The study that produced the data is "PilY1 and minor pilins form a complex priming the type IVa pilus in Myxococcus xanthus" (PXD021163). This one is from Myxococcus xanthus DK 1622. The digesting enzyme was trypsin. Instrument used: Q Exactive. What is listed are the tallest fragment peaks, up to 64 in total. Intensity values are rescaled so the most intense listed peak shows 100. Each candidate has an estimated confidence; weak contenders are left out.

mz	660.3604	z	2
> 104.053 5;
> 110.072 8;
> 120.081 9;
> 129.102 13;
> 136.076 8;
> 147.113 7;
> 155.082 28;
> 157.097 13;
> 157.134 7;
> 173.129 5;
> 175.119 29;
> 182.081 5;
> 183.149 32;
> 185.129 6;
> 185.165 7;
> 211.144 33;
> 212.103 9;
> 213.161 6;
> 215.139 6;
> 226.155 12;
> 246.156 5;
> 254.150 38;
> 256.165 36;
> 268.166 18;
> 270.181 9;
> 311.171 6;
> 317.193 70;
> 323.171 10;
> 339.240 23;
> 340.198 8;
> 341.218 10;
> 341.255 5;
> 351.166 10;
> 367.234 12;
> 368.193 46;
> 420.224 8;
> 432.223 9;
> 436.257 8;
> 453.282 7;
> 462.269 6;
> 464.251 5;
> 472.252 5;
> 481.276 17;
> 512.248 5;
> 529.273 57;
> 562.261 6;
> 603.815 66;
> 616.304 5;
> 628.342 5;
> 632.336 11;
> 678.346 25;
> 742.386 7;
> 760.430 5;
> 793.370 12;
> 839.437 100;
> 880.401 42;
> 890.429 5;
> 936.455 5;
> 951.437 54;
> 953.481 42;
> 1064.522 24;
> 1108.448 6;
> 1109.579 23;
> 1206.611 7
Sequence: IPGVNPNVPN(deam)AAR
Match probability: 0.99
Precursor error: +5.2 ppm
Share of listed intensity explained: 65%
Bonds covered: 12 of 12
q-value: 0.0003
Protein: Methyltransferase (MXAN_2293, Q1DA09)
Residues: 9-21
Species: Myxococcus xanthus
Residues whose order the peaks leave open: none
Peaks accounted for: 839.44: y8; 317.19: y3; 603.82: y12(2+); 529.27: y5; 368.19: internal PGVN; 953.48: y9; 254.15: internal PGV; 211.14: b2; 183.15: a2; 175.12: y1; 155.08: internal PG; 1109.58: y11; 339.24: a4; 268.17: b3; 481.28: b5; 129.10: internal GV-CO; 157.10: internal GV; 367.23: b4; 212.10: internal NP; 432.22: y4; 420.22: y8(2+); 453.28: a5; 742.39: y7; 311.17: internal VNP; 246.16: y2; 628.34: y6; 936.46: y9-NH3; 512.25: y5-NH3; 464.25: b5-NH3